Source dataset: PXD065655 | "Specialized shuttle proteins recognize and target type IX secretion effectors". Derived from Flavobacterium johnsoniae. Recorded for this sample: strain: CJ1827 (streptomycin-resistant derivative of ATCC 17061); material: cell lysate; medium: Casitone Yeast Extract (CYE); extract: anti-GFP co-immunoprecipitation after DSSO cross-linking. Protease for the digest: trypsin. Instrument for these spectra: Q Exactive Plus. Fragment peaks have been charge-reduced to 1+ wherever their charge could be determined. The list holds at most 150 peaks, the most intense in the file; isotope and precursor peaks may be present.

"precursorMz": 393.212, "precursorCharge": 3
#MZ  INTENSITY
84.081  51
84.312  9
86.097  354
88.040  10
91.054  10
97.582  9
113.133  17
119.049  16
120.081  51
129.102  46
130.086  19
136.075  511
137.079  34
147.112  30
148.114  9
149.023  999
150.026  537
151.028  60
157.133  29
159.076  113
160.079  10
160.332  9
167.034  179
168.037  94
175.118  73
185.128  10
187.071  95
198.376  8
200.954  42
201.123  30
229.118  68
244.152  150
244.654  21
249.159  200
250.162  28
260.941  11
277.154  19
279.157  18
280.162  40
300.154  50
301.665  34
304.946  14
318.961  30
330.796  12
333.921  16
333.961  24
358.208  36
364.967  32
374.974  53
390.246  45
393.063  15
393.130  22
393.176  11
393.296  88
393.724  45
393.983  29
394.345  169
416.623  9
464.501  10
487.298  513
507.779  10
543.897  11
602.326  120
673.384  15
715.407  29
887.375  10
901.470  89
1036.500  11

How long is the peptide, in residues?
10 residues.

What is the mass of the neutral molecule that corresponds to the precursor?
The expression (m/z − 1.00728) × 3 evaluates to 1176.614 Da.

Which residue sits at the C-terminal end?
That is arginine (R).

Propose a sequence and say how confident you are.
1. YIDALDPSKR | 99%

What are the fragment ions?
y4+ 487.298 | Y immonium 136.075 | L/I immonium 86.097 | a2+ 249.159 | y4++ 244.152 | y5+ 602.326 | DA-CO internal 159.076 | DA internal 187.071 | y8+ 901.470 | y1+ 175.118 | ID internal 229.118 | K-NH3 immonium 84.081 | IDA internal 300.154 | y3+ 390.246 | y6++ 358.208 | y5++ 301.665 | Y immonium isotope 137.079 | ID-CO internal 201.123 | y6+ 715.407 | AL-CO internal 157.133 | a2+ isotope 250.162 | y4++ isotope 244.654 | b2+ 277.154 | y9++ 507.779 | AL internal 185.128 | D immonium 88.040 | DA-CO internal isotope 160.079